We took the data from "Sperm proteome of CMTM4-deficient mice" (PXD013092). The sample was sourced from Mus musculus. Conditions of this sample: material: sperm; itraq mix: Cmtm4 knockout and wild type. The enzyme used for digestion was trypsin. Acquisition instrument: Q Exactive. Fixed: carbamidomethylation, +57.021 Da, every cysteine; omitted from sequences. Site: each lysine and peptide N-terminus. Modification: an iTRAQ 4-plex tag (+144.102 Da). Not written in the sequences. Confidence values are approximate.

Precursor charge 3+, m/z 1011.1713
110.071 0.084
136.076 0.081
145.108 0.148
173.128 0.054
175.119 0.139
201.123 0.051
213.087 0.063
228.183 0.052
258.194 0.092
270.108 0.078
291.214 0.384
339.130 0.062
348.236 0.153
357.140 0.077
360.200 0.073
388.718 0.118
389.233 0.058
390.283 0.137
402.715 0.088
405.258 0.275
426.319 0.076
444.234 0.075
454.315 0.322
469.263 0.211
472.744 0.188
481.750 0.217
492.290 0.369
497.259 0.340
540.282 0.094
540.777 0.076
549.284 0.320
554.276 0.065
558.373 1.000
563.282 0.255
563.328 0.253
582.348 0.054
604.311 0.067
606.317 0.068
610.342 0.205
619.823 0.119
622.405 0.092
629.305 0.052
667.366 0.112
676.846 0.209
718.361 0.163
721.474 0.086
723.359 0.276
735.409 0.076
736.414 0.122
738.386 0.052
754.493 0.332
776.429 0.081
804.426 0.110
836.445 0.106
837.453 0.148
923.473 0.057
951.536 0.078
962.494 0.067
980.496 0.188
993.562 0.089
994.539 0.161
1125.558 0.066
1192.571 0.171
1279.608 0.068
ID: TNHIGHTGYLNTVTVSPDGSLCASGGK
Confidence in the match: secure, 99%
Formula: C123[13C]6H207N37[15N]2O43S; Precursor mass error: -5.0 ppm; Explained intensity: 59%; Bond coverage: 20 of 26; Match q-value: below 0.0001; Taxon: Mus musculus; Neutral mass: 3030.492 Da; Residues the ladder does not order: T1-N2, T7-G8, T12-V15, P17-D18
Labelled peaks:
y1: 291.214
y4: 492.290
b3: 497.259
y6: 723.359
y3: 405.258
b9++: 563.282
y5: 563.328
b8++: 481.750
a3: 469.263
b11++: 676.846
b4: 610.342
y9: 980.496
b8-H2O++: 472.744
y11: 1192.571
b12-H2O++: 718.361
y2: 348.236
tag ion: 145.108
b10++: 619.823
b5: 667.366
b6: 804.426
y7: 836.445
b6++: 402.715
immonium H: 110.071
a6: 776.429
immonium Y: 136.076
int. PDG: 270.108
int. SPDG: 357.140
b7-H2O++: 444.234
b2: 360.200
y12: 1279.608
b8: 962.494
b9: 1125.558
b9-H2O++: 554.276
int. PD: 213.087
y8: 923.473
a4: 582.348
int. TV-CO: 173.128
int. TV: 201.123